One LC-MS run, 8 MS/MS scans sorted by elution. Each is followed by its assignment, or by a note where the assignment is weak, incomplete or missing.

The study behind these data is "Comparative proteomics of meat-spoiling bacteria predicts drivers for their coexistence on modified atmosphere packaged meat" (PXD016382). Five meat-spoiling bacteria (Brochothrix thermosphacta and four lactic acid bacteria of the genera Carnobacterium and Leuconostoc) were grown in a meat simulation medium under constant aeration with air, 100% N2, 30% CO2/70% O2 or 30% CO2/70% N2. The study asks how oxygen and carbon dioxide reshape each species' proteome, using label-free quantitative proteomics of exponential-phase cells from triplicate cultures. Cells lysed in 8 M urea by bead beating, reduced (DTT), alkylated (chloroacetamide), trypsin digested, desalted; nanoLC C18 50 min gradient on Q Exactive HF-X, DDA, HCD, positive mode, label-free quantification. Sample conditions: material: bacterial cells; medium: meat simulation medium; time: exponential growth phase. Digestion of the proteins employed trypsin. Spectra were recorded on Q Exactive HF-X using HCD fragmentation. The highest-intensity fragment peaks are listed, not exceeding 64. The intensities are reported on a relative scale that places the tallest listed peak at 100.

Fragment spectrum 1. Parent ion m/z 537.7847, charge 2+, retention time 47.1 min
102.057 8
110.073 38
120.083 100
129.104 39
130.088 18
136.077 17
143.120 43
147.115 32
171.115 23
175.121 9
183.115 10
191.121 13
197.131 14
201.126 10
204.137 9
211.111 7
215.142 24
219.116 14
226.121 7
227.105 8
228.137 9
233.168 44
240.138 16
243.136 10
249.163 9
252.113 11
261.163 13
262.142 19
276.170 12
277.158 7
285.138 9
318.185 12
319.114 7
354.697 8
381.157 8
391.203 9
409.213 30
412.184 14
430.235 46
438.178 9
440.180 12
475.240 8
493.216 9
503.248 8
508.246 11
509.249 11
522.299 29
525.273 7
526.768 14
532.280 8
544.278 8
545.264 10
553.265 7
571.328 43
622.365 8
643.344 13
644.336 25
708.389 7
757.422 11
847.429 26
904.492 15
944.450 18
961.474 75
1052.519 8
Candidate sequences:
1) IND[Dehydrated]EVLFDK | possible
2) INDE[Dehydrated]VLFDK | unlikely
Labelled peaks (best match):
102.057 8 imm E
110.073 38 none
120.083 100 imm F
129.104 39 y1-H2O
130.088 18 y1-NH3
136.077 17 none
143.120 43 none
147.115 32 y1
171.115 23 none
175.121 9 none
183.115 10 none
191.121 13 none
197.131 14 none
201.126 10 none
204.137 9 none
211.111 7 b2-NH3
215.142 24 none
219.116 14 none
226.121 7 none
227.105 8 none
228.137 9 b2
233.168 44 none
240.138 16 none
243.136 10 none
249.163 9 none
252.113 11 none
261.163 13 none
262.142 19 y2
276.170 12 none
277.158 7 none
285.138 9 none
318.185 12 none
319.114 7 none
354.697 8 none
381.157 8 none
391.203 9 y3-H2O
409.213 30 y3
412.184 14 none
430.235 46 none
438.178 9 none
440.180 12 int. ND[Dehydrated]EV
475.240 8 none
493.216 9 none
503.248 8 none
508.246 11 none
509.249 11 none
522.299 29 y4
525.273 7 a5
526.768 14 none
532.280 8 none
544.278 8 none
545.264 10 none
553.265 7 b5
571.328 43 none
622.365 8 none
643.344 13 none
644.336 25 none
708.389 7 none
757.422 11 none
847.429 26 y7
904.492 15 none
944.450 18 y8-NH3
961.474 75 y8
1052.519 8 none

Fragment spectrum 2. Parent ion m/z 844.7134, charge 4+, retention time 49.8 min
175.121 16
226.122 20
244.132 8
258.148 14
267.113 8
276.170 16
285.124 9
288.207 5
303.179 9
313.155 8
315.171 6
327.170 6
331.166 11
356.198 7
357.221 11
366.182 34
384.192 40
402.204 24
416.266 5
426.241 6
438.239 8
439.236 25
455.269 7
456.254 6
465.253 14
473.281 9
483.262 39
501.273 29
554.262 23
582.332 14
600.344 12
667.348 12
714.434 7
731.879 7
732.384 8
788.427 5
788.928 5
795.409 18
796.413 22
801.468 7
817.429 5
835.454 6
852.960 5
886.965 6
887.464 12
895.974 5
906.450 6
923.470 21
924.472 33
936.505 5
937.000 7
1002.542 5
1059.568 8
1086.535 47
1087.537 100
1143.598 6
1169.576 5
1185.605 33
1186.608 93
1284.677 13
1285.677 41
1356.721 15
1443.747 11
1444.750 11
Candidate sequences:
1) AIN[Deamidated]REPHSVIGSSNLGASVIGGINNNSGGALIQR picked at isotope +2 | possible
2) AINREPHSVIGSSNLGASVIGGINNNSGGALIQR picked at isotope +3 | unlikely
3) AINREPHSVIGSSN[Deamidated]LGASVIGGINNNSGGALIQR picked at isotope +2 | unlikely
Labelled peaks (best match):
175.121 16 y1
226.122 20 none
244.132 8 none
258.148 14 none
267.113 8 none
276.170 16 none
285.124 9 none
288.207 5 none
303.179 9 y2
313.155 8 none
315.171 6 none
327.170 6 none
331.166 11 none
356.198 7 none
357.221 11 none
366.182 34 none
384.192 40 none
402.204 24 none
416.266 5 y3
426.241 6 none
438.239 8 none
439.236 25 b4-NH3
455.269 7 none
456.254 6 b4
465.253 14 none
473.281 9 none
483.262 39 none
501.273 29 none
554.262 23 none
582.332 14 none
600.344 12 none
667.348 12 none
714.434 7 y7
731.879 7 none
732.384 8 b14++
788.427 5 none
788.928 5 b15++
795.409 18 none
796.413 22 none
801.468 7 y8
817.429 5 b16++
835.454 6 y17++
852.960 5 none
886.965 6 none
887.464 12 b27+++
895.974 5 none
906.450 6 b8
923.470 21 none
924.472 33 none
936.505 5 none
937.000 7 b19-H2O++
1002.542 5 b20++
1059.568 8 b22++
1086.535 47 none
1087.537 100 none
1143.598 6 y11
1169.576 5 none
1185.605 33 none
1186.608 93 none
1284.677 13 none
1285.677 41 none
1356.721 15 none
1443.747 11 none
1444.750 11 none

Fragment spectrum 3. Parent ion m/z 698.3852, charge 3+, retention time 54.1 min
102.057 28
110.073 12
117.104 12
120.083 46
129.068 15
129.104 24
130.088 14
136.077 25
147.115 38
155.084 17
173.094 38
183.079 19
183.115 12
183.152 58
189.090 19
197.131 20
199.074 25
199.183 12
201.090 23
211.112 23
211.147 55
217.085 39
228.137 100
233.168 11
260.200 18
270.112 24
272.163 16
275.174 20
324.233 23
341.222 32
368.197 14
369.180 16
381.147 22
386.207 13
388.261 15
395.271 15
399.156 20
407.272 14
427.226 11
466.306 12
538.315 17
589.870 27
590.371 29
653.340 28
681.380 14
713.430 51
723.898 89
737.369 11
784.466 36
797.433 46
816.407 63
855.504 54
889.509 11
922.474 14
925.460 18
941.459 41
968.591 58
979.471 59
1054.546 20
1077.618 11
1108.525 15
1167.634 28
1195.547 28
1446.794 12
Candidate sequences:
1) LNSAIFPGSQGGPLEHVIAGK picked at isotope +1 | probable
Labelled peaks:
102.057 28 imm E
110.073 12 imm H
117.104 12 none
120.083 46 imm F
129.068 15 none
129.104 24 y1-H2O
130.088 14 y1-NH3
136.077 25 none
147.115 38 y1
155.084 17 none
173.094 38 none
183.079 19 none
183.115 12 none
183.152 58 none
189.090 19 none
197.131 20 none
199.074 25 none
199.183 12 none
201.090 23 none
211.112 23 b2-NH3
211.147 55 none
217.085 39 none
228.137 100 b2
233.168 11 none
260.200 18 none
270.112 24 none
272.163 16 int. SAI
275.174 20 y3
324.233 23 none
341.222 32 int. VIAG
368.197 14 b4-H2O
369.180 16 b4-NH3
381.147 22 none
386.207 13 b4
388.261 15 y4
395.271 15 none
399.156 20 none
407.272 14 none
427.226 11 none
466.306 12 none
538.315 17 none
589.870 27 none
590.371 29 none
653.340 28 none
681.380 14 none
713.430 51 none
723.898 89 y15++
737.369 11 none
784.466 36 none
797.433 46 y16++
816.407 63 none
855.504 54 none
889.509 11 none
922.474 14 none
925.460 18 none
941.459 41 none
968.591 58 none
979.471 59 none
1054.546 20 b11-H2O
1077.618 11 y11
1108.525 15 none
1167.634 28 none
1195.547 28 none
1446.794 12 y15

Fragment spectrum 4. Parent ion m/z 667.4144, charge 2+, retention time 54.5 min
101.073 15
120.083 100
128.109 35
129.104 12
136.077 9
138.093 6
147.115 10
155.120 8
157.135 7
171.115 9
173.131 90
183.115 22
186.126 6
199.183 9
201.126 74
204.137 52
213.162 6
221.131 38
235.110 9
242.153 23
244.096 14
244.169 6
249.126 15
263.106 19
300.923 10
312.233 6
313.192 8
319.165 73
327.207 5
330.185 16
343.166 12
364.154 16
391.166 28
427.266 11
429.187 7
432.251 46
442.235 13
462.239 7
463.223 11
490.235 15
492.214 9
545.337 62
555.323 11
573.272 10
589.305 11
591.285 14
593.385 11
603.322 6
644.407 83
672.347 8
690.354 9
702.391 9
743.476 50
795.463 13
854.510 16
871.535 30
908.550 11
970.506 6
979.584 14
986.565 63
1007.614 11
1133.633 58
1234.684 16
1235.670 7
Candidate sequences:
1) GLAIAIAMPHVIK | likely
Labelled peaks:
101.073 15 none
120.083 100 none
128.109 35 none
129.104 12 y1-H2O
136.077 9 none
138.093 6 none
147.115 10 y1
155.120 8 none
157.135 7 none
171.115 9 b2
173.131 90 none
183.115 22 none
186.126 6 none
199.183 9 none
201.126 74 none
204.137 52 none
213.162 6 none
221.131 38 none
235.110 9 none
242.153 23 b3
244.096 14 none
244.169 6 none
249.126 15 none
263.106 19 none
300.923 10 none
312.233 6 none
313.192 8 none
319.165 73 none
327.207 5 none
330.185 16 none
343.166 12 none
364.154 16 none
391.166 28 none
427.266 11 none
429.187 7 none
432.251 46 none
442.235 13 none
462.239 7 none
463.223 11 none
490.235 15 none
492.214 9 none
545.337 62 none
555.323 11 none
573.272 10 none
589.305 11 none
591.285 14 none
593.385 11 y5
603.322 6 none
644.407 83 none
672.347 8 none
690.354 9 none
702.391 9 none
743.476 50 none
795.463 13 y7
854.510 16 none
871.535 30 none
908.550 11 y8
970.506 6 none
979.584 14 y9
986.565 63 none
1007.614 11 none
1133.633 58 none
1234.684 16 none
1235.670 7 none

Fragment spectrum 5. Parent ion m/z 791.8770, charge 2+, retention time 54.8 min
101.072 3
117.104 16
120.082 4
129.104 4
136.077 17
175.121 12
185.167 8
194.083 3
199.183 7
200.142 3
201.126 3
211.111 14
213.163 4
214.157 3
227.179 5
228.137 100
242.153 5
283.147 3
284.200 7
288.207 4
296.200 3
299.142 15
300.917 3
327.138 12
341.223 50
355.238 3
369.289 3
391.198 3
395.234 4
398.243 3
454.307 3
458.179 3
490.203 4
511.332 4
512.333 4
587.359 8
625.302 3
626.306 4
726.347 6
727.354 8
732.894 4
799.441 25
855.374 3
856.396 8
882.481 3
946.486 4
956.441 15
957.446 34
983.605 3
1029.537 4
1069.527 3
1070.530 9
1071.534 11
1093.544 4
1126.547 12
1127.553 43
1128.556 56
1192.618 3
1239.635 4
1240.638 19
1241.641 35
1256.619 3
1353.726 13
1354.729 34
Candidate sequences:
1) YYYFM[Oxidation]PN[Deamidated]GIELR | likely
Labelled peaks:
101.072 3 none
117.104 16 none
120.082 4 imm F
129.104 4 none
136.077 17 imm Y
175.121 12 y1
185.167 8 none
194.083 3 none
199.183 7 none
200.142 3 none
201.126 3 none
211.111 14 none
213.163 4 none
214.157 3 none
227.179 5 none
228.137 100 none
242.153 5 none
283.147 3 none
284.200 7 none
288.207 4 y2
296.200 3 none
299.142 15 a2
300.917 3 none
327.138 12 b2
341.223 50 none
355.238 3 none
369.289 3 none
391.198 3 none
395.234 4 none
398.243 3 none
454.307 3 none
458.179 3 none
490.203 4 b3
511.332 4 none
512.333 4 none
587.359 8 y5
625.302 3 none
626.306 4 none
726.347 6 none
727.354 8 none
732.894 4 none
799.441 25 y7
855.374 3 none
856.396 8 none
882.481 3 y8-CH4SO
946.486 4 y8
956.441 15 none
957.446 34 none
983.605 3 none
1029.537 4 none
1069.527 3 none
1070.530 9 none
1071.534 11 none
1093.544 4 y9
1126.547 12 none
1127.553 43 none
1128.556 56 none
1192.618 3 y10-CH4SO
1239.635 4 none
1240.638 19 none
1241.641 35 none
1256.619 3 y10
1353.726 13 none
1354.729 34 none

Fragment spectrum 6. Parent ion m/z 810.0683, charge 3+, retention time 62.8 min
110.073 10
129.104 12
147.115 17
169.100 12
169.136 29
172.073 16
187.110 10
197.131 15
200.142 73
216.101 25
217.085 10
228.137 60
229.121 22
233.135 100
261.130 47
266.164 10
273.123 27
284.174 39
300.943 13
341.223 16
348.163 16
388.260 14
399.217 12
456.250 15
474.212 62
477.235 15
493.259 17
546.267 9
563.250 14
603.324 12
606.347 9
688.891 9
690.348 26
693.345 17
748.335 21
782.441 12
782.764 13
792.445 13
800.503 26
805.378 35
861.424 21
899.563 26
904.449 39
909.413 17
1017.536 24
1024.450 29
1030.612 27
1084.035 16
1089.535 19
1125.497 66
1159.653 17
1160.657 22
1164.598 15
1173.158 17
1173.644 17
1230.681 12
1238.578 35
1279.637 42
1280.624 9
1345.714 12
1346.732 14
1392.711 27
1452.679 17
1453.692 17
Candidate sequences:
1) M[Oxidation]LSQSQGLIDVLTDTDFFDHK picked at isotope +2 | confident
Labelled peaks:
110.073 10 imm H
129.104 12 y1-H2O
147.115 17 y1
169.100 12 none
169.136 29 none
172.073 16 none
187.110 10 none
197.131 15 b2-CH4SO
200.142 73 none
216.101 25 none
217.085 10 none
228.137 60 none
229.121 22 none
233.135 100 a2
261.130 47 b2
266.164 10 y2-H2O
273.123 27 int. SQG
284.174 39 y2
300.943 13 none
341.223 16 none
348.163 16 b3
388.260 14 none
399.217 12 none
456.250 15 none
474.212 62 none
477.235 15 none
493.259 17 none
546.267 9 y4
563.250 14 b5
603.324 12 none
606.347 9 none
688.891 9 none
690.348 26 none
693.345 17 y5
748.335 21 b7
782.441 12 none
782.764 13 none
792.445 13 none
800.503 26 none
805.378 35 none
861.424 21 b8
899.563 26 none
904.449 39 none
909.413 17 y7
1017.536 24 none
1024.450 29 y8
1030.612 27 none
1084.035 16 none
1089.535 19 b10
1125.497 66 y9
1159.653 17 none
1160.657 22 none
1164.598 15 none
1173.158 17 none
1173.644 17 none
1230.681 12 none
1238.578 35 y10
1279.637 42 none
1280.624 9 none
1345.714 12 none
1346.732 14 none
1392.711 27 none
1452.679 17 y12
1453.692 17 y12 isotope

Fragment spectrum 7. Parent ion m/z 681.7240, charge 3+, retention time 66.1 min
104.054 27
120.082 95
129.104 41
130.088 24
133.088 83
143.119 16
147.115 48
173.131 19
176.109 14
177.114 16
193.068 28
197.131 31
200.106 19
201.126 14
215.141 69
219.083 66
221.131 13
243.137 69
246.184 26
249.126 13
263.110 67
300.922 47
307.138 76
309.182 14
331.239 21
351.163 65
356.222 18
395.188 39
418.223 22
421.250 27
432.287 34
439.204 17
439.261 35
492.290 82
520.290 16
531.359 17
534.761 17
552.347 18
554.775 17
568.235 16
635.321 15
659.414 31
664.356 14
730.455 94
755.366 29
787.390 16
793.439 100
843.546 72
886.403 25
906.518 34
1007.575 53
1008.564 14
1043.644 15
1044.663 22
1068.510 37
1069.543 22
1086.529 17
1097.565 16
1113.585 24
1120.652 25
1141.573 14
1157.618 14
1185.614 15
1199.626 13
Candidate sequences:
1) GIKDEPDMLSILAQVTAIK picked at isotope +1 | confident
Labelled peaks:
104.054 27 imm M
120.082 95 none
129.104 41 y1-H2O
130.088 24 y1-NH3
133.088 83 none
143.119 16 a2
147.115 48 y1
173.131 19 none
176.109 14 none
177.114 16 none
193.068 28 none
197.131 31 none
200.106 19 none
201.126 14 none
215.141 69 none
219.083 66 none
221.131 13 none
243.137 69 none
246.184 26 none
249.126 13 none
263.110 67 none
300.922 47 none
307.138 76 none
309.182 14 none
331.239 21 y3
351.163 65 none
356.222 18 none
395.188 39 none
418.223 22 none
421.250 27 none
432.287 34 y4
439.204 17 none
439.261 35 none
492.290 82 none
520.290 16 none
531.359 17 y5
534.761 17 b10-H2O++
552.347 18 none
554.775 17 none
568.235 16 none
635.321 15 none
659.414 31 y6
664.356 14 none
730.455 94 y7
755.366 29 b7
787.390 16 none
793.439 100 none
843.546 72 y8
886.403 25 b8
906.518 34 none
1007.575 53 none
1008.564 14 none
1043.644 15 y10
1044.663 22 none
1068.510 37 b10-H2O
1069.543 22 none
1086.529 17 b10
1097.565 16 none
1113.585 24 none
1120.652 25 none
1141.573 14 none
1157.618 14 none
1185.614 15 none
1199.626 13 b11

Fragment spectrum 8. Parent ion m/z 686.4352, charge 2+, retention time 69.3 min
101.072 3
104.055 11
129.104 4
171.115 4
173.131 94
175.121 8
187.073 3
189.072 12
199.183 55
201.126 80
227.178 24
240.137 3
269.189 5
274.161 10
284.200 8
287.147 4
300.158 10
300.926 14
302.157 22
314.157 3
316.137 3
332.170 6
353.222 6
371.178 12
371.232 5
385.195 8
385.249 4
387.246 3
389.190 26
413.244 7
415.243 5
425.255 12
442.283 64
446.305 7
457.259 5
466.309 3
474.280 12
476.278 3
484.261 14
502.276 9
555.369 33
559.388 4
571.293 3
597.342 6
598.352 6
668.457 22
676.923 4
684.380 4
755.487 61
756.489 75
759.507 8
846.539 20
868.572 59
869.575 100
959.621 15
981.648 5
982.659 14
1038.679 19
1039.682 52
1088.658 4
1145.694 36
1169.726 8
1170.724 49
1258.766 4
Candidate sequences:
1) LLGELSSLLSVLK | probable
Precursor mass error: +12.7 ppm | Cleavage: one end was not made by the enzyme
Labelled peaks:
101.072 3 none
104.055 11 none
129.104 4 y1-H2O
171.115 4 none
173.131 94 none
175.121 8 none
187.073 3 none
189.072 12 none
199.183 55 a2
201.126 80 none
227.178 24 b2
240.137 3 none
269.189 5 none
274.161 10 none
284.200 8 b3
287.147 4 none
300.158 10 none
300.926 14 none
302.157 22 none
314.157 3 none
316.137 3 none
332.170 6 none
353.222 6 none
371.178 12 none
371.232 5 none
385.195 8 none
385.249 4 a4
387.246 3 none
389.190 26 none
413.244 7 b4
415.243 5 none
425.255 12 none
442.283 64 none
446.305 7 y4
457.259 5 none
466.309 3 none
474.280 12 none
476.278 3 none
484.261 14 none
502.276 9 none
555.369 33 none
559.388 4 y5
571.293 3 none
597.342 6 none
598.352 6 none
668.457 22 none
676.923 4 none
684.380 4 none
755.487 61 none
756.489 75 none
759.507 8 y7
846.539 20 y8
868.572 59 none
869.575 100 none
959.621 15 y9
981.648 5 none
982.659 14 none
1038.679 19 none
1039.682 52 none
1088.658 4 none
1145.694 36 y11
1169.726 8 none
1170.724 49 none
1258.766 4 y12